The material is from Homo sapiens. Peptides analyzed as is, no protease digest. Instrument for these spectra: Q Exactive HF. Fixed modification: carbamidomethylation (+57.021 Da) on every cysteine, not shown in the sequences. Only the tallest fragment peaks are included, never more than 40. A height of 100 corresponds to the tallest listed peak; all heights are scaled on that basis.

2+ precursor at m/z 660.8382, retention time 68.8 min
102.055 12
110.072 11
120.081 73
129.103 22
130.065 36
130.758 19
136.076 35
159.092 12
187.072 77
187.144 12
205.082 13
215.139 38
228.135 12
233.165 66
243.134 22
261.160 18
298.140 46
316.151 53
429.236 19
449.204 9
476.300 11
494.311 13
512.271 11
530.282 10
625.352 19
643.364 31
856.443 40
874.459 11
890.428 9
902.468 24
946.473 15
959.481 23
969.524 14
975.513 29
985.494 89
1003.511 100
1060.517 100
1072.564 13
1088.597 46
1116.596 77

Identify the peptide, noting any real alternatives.
FINARNWTLEG
Match confidence: firm, 99%

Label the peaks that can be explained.
102.055 imm(E), 120.081 imm(F), 159.092 imm(W), 187.072 y2-H2O, 187.144 int(TL-CO), 205.082 y2, 215.139 int(TL), 228.135 int(IN), 233.165 a2, 243.134 int(LE), 261.160 b2, 902.468 b7, 946.473 y8, 975.513 a8, 985.494 b8-H2O, 1003.511 b8, 1060.517 y9, 1088.597 a9, 1116.596 b9

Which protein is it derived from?
Phosphoribosylformylglycinamidine synthase (PFAS, O15067), residues 1326 to 1336.

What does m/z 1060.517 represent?
The peak at m/z 1060.517 comes from y9, that is, the last 9 residues (NARNWTLEG), charge 1+.

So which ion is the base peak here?
The ion b8 accounts for m/z 1003.511: the first 8 residues (FINARNWT), charge 1+.

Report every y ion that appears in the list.
y2, y8 and y9.